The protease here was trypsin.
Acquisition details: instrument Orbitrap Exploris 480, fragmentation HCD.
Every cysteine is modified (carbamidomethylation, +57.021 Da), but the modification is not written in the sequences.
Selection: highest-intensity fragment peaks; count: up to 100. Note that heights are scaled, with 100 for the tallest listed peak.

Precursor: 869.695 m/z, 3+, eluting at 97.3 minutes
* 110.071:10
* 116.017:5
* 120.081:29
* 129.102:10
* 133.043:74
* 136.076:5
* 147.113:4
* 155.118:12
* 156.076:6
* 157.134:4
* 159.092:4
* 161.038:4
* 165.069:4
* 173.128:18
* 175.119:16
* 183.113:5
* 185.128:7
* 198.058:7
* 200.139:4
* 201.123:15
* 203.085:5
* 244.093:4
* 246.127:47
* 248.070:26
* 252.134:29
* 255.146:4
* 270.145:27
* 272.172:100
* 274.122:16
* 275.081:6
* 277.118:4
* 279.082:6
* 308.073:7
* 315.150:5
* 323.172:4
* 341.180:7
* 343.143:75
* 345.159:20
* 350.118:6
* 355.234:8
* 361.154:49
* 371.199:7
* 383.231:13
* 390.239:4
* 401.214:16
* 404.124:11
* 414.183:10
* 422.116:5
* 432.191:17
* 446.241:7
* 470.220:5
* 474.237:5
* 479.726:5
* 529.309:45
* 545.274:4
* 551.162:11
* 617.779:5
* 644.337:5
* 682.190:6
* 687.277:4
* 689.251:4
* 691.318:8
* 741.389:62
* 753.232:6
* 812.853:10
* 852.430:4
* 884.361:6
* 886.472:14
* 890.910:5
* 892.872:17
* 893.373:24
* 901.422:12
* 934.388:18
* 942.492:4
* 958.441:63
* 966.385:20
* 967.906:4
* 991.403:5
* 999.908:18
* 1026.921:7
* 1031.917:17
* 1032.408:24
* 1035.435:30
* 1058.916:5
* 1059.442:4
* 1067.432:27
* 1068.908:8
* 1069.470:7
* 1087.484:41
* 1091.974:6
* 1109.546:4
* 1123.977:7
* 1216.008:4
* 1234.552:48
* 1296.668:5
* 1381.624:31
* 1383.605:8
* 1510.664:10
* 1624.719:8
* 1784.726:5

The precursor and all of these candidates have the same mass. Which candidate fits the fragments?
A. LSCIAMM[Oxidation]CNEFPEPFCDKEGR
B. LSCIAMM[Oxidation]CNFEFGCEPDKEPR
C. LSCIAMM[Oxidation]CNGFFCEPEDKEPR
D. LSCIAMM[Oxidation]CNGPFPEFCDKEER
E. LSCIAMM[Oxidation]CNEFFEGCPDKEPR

Result: E, LSCIAMM[Oxidation]CNEFFEGCPDKEPR.

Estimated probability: 95%
Explained peaks:
  120.081 Imm-F
  133.043 Imm-C(cam)
  157.134 IA-CO internal
  173.128 a2
  175.119 y1
  183.113 b2-H2O
  185.128 IA internal
  201.123 b2
  203.085 AM internal
  244.093 NE internal
  246.127 CI-CO internal
  248.070 SC internal
  255.146 y2-NH3
  272.172 y2
  274.122 CI internal
  275.081 CN internal
  277.118 EF internal
  279.082 MM[Oxidation] internal
  308.073 M[Oxidation]C internal
  341.180 PDK internal
  343.143 b3-H2O
  345.159 CIA internal
  350.118 AMM[Oxidation] internal
  361.154 b3
  371.199 y6(2+)
  401.214 y3
  404.124 CNE internal
  422.116 M[Oxidation]CN internal
  432.191 SCIA internal
  446.241 a4
  474.237 b4
  479.726 y8(2+)
  529.309 y4
  545.274 b5
  551.162 M[Oxidation]CNE internal
  617.779 y10(2+)
  644.337 y5
  691.318 y11(2+)
  741.389 y6
  812.853 y13(2+)
  884.361 y14-NH3(2+)
  892.872 y14(2+)
  893.373 y14(2+) iso1
  901.422 y7
  934.388 y15-CH4SO(2+)
  958.441 y8
  966.385 y15(2+)
  999.908 y16-CH4SO(2+)
  1031.917 y16(2+)
  1035.435 y17-CH4SO(2+)
  1058.916 y17-NH3(2+)
  1067.432 y17(2+)
  1069.470 y9-H2O
  1087.484 y9
  1091.974 y18-CH4SO(2+)
  1123.977 y18(2+)
  1234.552 y10
  1381.624 y11
  1510.664 y12
  1624.719 y13
  1784.726 y14